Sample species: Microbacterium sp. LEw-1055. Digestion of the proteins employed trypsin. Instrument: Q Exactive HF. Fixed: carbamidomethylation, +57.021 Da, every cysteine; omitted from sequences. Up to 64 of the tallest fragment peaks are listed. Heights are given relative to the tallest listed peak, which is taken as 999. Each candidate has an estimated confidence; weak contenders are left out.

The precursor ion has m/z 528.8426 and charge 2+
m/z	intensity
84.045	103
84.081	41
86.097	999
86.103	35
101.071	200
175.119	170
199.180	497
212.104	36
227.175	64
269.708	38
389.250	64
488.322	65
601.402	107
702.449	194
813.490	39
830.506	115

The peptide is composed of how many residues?
It contains 9 residues.

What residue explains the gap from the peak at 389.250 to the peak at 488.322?
The gap is 99.072, which matches valine (V), residue mass 99.068.

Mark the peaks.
[(175.119, "y1"), (389.250, "y3"), (488.322, "y4"), (601.402, "y5"), (702.449, "y6"), (830.506, "y7"), (227.175, "b2"), (813.490, "y7-NH3"), (199.180, "a2"), (84.045, "Q-NH3 immonium"), (86.097, "L/I immonium"), (101.071, "Q immonium")]

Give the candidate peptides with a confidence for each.
  LIQTLVTLR: firm

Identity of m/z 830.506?
The identity of the m/z 830.506 peak is y7: the last 7 residues (QTLVTLR), charge 1+.